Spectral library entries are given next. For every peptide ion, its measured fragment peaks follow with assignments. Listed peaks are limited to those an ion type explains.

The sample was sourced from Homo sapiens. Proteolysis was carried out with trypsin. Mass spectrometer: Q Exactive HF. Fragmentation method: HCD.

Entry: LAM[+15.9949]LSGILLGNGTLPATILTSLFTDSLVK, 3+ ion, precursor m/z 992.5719
120.081 51 imm(F)
129.103 23 y1-H2O
130.087 31 y1-NH3
141.103 18 internal PA-CO
147.113 53 y1
169.098 25 internal PA
201.125 21 internal LS
215.139 22 y4-NH3^2
246.183 16 y2
252.135 78 internal PAT-H2O
270.147 34 internal PAT
332.165 26 b3
383.231 19 internal TLPA
445.251 13 b4
446.298 16 y4
532.283 21 b5
561.324 18 y5
589.308 21 b6
662.372 30 y6
684.377 18 b7-H2O
702.391 46 b7
794.955 13 y15-NH3^2
809.447 70 y7
815.478 53 b8
922.523 36 y8
928.550 31 b9
1110.606 100 y10
1223.691 73 y11
1239.679 21 b13-H2O
1240.658 17 b13-NH3
1257.676 14 b13
1336.773 14 y12
1337.772 16 y12 isotope
1352.750 26 b14-H2O
1370.776 17 b14
1371.773 19 b14 isotope
1437.813 14 y13
1588.891 15 y15-NH3
1605.904 42 y15
1606.919 65 y15 isotope
Est. probability: 0.99